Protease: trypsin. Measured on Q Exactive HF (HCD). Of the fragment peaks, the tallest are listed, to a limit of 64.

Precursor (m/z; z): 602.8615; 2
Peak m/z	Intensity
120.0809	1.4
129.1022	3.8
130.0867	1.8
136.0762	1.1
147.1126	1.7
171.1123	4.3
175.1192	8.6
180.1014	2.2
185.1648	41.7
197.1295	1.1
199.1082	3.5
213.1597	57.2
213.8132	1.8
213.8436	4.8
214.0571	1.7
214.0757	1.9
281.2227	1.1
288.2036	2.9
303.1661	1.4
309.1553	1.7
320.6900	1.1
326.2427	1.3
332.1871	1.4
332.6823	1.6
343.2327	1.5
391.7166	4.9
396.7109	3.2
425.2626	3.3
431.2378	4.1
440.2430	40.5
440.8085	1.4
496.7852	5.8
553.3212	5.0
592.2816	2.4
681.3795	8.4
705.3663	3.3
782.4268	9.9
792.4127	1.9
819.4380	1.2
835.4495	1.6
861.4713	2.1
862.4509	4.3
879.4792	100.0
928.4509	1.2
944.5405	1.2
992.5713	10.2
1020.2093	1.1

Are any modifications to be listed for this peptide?
The answer is no.

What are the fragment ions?
175.1192: y1
288.2036: y2
425.2626: y3
553.3212: y4
681.3795: y5
782.4268: y6
391.7166: y6^2
879.4792: y7
440.2430: y7^2
992.5713: y8
496.7852: y8^2
213.1597: b2
326.2427: b3
332.6823: y5-17^2
861.4713: y7-18
862.4509: y7-17
431.2378: y7-18^2
185.1648: a2
171.1123: int. PT-28
199.1082: int. PT
592.2816: int. PTQQH
705.3663: int. PTQQHI

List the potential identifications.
{"VLIPTQQHIR": 0.99}

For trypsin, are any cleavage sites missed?
No.

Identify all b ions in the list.
b2 and b3.

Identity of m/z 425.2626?
The annotation at m/z 425.2626 is y3, which stands for the last 3 residues (HIR), charge 1+.

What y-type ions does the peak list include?
y1, y2, y3, y4, y5, y6, y7 and y8.